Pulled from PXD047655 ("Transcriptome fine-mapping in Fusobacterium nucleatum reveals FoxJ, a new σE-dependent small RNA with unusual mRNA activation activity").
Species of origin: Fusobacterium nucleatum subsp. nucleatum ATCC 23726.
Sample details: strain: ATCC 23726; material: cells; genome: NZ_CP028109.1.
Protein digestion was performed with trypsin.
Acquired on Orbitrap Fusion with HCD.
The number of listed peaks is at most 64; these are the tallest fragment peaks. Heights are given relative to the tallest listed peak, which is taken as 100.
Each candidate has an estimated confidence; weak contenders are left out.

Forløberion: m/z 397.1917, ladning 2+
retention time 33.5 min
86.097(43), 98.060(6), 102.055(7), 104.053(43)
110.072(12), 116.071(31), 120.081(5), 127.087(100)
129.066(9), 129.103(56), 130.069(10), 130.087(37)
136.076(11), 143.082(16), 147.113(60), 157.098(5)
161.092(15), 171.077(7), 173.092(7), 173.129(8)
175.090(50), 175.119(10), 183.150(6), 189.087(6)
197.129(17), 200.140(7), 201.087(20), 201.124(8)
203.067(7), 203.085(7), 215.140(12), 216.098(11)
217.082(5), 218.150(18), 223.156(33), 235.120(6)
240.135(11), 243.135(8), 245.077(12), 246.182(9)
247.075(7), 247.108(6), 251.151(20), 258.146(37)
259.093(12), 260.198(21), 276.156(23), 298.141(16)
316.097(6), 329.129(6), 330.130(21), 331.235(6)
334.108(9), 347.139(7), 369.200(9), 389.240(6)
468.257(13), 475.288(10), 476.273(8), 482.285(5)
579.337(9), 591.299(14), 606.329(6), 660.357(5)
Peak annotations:
147.113 y1 +K
276.156 y2 +E
389.240 y3 +I
476.273 y4 +S
591.299 y5 +D
203.085 b2 +AM
129.103 y1-H2O
130.087 y1-NH3
258.146 y2-H2O
175.090 a2
316.097 int(MDS-H2O)
334.108 int(MDS)
86.097 imm. L/I
102.055 imm. E
104.053 imm. M
Call: AMDSIEK
Assignment confidence: 98%
Molecular formula: C32H56N8O13S; Calculated monoisotopic mass: 792.3688 Da; Bond coverage: 5 of 6; Species: Fusobacterium nucleatum; Measured neutral mass: 792.369 Da